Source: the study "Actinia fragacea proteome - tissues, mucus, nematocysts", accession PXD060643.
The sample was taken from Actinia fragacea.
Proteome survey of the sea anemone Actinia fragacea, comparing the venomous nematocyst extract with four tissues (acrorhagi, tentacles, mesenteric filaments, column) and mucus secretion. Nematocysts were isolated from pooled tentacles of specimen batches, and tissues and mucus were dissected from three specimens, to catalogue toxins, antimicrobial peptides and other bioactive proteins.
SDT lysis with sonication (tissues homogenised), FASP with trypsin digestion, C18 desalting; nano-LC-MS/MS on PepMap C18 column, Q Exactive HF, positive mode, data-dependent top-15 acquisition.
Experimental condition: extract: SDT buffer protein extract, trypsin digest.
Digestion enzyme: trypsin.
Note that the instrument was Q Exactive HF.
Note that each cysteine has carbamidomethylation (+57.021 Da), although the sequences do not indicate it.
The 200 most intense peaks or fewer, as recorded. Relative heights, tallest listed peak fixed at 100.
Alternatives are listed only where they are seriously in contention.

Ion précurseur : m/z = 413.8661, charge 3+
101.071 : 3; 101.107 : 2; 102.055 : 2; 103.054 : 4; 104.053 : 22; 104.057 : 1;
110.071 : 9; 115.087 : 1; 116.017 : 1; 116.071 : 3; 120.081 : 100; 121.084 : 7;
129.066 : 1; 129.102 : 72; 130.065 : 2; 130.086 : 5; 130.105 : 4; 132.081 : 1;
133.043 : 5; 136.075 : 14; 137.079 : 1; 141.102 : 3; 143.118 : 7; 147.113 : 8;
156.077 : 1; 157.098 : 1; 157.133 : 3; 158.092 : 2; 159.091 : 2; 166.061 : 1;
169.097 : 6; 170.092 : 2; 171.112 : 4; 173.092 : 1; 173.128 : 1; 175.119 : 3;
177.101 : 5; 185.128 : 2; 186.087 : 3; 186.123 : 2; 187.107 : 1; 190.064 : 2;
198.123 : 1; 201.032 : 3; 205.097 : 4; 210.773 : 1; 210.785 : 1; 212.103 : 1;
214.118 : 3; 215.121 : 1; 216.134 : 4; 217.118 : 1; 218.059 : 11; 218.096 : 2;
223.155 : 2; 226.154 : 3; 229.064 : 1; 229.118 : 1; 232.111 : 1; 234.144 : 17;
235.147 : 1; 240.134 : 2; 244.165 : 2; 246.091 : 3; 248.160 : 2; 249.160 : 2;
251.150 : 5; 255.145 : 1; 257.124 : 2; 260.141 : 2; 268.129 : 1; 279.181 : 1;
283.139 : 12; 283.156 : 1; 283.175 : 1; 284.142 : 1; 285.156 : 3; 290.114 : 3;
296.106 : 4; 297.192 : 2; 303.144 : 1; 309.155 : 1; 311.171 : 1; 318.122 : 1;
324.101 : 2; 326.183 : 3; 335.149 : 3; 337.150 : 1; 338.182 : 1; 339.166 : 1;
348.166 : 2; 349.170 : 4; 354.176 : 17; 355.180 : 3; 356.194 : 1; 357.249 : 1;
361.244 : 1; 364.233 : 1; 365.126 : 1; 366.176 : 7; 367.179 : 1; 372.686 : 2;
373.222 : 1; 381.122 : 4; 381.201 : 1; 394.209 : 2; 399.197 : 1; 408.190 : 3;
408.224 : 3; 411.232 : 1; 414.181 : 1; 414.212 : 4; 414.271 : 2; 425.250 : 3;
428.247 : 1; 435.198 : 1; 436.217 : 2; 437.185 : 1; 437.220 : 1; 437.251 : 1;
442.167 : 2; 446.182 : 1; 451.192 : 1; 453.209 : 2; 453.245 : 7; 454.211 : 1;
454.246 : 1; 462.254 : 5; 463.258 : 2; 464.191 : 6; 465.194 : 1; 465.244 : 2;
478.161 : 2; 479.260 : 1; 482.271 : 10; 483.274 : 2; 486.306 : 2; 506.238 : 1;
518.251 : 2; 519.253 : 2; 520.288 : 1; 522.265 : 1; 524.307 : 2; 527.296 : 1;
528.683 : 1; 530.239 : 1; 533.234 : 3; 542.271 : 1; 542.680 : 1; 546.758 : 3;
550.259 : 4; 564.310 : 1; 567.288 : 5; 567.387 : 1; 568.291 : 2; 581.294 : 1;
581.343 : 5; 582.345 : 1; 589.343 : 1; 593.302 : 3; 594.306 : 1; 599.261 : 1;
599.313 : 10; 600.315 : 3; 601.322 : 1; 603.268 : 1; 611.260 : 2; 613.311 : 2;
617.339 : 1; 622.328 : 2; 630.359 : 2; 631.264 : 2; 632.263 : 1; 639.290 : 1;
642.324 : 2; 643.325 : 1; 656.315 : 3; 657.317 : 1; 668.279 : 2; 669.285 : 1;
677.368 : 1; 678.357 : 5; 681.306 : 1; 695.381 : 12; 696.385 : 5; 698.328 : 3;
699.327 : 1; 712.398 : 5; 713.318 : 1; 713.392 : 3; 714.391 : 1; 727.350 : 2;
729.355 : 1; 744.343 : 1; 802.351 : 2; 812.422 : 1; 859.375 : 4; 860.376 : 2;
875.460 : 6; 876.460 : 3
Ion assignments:
147.113  y1 +K
234.144  y2 +S
349.170  y3 +D
462.254  y4 +I
599.313  y5 +H
712.398  y6 +I
875.460  y7 +Y
518.251  y8++ +C
546.758  y9++ +G
205.097  b2 +FG
365.126  b3 +C
129.102  y1-H2O
130.086  y1-NH3
216.134  y2-H2O
217.118  y2-NH3
177.101  a2
408.190  parent-NH3+++
364.233  internal IHI
366.176  internal HID
381.122  internal GCY
414.212  internal YIH
437.185  internal CYI
453.209  internal HIDS
479.260  internal IHID
527.296  internal YIHI
101.107  imm. K
110.071  imm. H
120.081  imm. F
133.043  imm. C(cam)
136.075  imm. Y
121.084  imm. F iso1
130.105  y1-H2O iso1
137.079  imm. Y iso1
235.147  y2 iso1
367.179  internal HID iso1
454.211  internal HIDS iso1
463.258  y4 iso1
600.315  y5 iso1
601.322  y5 iso2
876.460  y7 iso1
Proposed peptide: FGCYIHIDSK
Est. probability: 99%
Next best: none
PTMs: only the fixed ones; Formula: C56H82N14O16S; Mass error: +0.9 ppm; Intensity explained: 46%; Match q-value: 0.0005; Observed mass: 1238.576 Da; Termini: one end was not made by the enzyme; Residues the ladder does not order: none